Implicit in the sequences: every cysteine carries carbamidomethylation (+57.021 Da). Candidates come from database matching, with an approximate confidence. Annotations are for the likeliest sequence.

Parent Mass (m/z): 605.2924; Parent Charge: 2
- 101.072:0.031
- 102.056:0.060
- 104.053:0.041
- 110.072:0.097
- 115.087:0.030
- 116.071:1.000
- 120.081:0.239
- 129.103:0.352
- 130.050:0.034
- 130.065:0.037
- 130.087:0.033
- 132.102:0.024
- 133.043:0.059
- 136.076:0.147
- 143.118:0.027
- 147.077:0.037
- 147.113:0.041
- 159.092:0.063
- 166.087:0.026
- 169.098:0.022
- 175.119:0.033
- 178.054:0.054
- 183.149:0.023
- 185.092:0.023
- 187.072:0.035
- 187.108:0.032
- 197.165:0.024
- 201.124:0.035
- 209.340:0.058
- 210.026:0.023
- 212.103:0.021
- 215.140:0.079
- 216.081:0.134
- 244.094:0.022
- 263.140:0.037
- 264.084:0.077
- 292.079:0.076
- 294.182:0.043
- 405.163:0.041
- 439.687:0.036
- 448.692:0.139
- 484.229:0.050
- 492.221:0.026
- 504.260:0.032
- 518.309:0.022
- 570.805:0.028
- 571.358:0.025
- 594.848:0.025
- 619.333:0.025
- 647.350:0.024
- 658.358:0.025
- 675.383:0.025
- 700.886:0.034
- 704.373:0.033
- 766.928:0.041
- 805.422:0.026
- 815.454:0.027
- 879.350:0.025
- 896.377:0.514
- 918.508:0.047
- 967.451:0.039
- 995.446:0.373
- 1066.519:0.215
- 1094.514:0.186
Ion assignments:
* 104.05 = imm. M
* 116.07 = y1
* 133.04 = a1
* 136.08 = imm. Y
* 215.14 = y2
* 264.08 = a2
* 292.08 = b2
* 405.16 = b3
* 439.69 = b7-H2O++
* 448.69 = b7++
* 492.22 = internal YRGD
* 805.42 = y7
* 879.35 = b7-NH3
* 896.38 = b7
* 918.51 = y8
* 967.45 = a8
* 995.45 = b8
* 1066.52 = a9
* 1094.51 = b9
Assignment: CMLYRGDVVP
Reliability: secure, 99%
Intensity explained: 59%; Backbone bonds with an ion: 5 of 9; Termini: one end was not made by the enzyme

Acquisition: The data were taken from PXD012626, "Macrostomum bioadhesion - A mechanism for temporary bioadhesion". Taxon: Macrostomum lignano. The sample: strain: DV1; material: tail tissue; extract: deglycosylated. The proteins underwent Lys-N digestion. Which instrument and fragmentation? Q Exactive and HCD.